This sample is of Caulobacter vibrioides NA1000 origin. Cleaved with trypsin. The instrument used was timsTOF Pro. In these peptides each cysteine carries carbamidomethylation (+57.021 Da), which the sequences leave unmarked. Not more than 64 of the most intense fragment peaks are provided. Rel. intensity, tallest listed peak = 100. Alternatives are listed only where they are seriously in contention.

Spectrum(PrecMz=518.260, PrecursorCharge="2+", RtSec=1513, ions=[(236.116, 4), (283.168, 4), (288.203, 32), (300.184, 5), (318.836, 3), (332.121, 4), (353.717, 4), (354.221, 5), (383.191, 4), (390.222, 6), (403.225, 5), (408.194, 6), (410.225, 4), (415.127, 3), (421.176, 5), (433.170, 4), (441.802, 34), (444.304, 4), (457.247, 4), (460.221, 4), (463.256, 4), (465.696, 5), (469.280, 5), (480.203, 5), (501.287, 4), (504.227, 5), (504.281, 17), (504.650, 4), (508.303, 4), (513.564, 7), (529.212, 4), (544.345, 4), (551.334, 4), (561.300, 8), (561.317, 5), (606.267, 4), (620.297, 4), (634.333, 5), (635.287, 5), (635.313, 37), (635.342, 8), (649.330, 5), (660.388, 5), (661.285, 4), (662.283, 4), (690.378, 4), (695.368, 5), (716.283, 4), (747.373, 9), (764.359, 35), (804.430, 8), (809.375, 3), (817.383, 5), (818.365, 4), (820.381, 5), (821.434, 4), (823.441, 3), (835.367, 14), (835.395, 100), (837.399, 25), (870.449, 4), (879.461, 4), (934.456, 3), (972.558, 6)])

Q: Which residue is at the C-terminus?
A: Arginine (R)

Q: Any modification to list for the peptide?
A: No, nothing to report.

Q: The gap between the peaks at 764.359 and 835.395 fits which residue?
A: The gap is 71.036, which matches alanine (A), residue mass 71.037.

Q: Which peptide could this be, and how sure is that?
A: TVAEMTDLR, almost certain, 99%

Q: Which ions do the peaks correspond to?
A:
835.395  y7
635.313  y5
764.359  y6
288.203  y2
504.281  y4
817.383  y7-H2O
403.225  y3
383.191  b4-H2O
818.365  y7-NH3
934.456  y8

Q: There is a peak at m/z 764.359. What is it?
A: The ion y6 accounts for m/z 764.359: the last 6 residues (EMTDLR), charge 1+.

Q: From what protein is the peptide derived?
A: Large ribosomal subunit protein uL10 (rplJ, B8GZW1), residues 32 to 40.

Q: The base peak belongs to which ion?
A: Peak m/z 835.395 -> y7: the last 7 residues (AEMTDLR), charge 1+.

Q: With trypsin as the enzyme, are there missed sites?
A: Zero missed sites.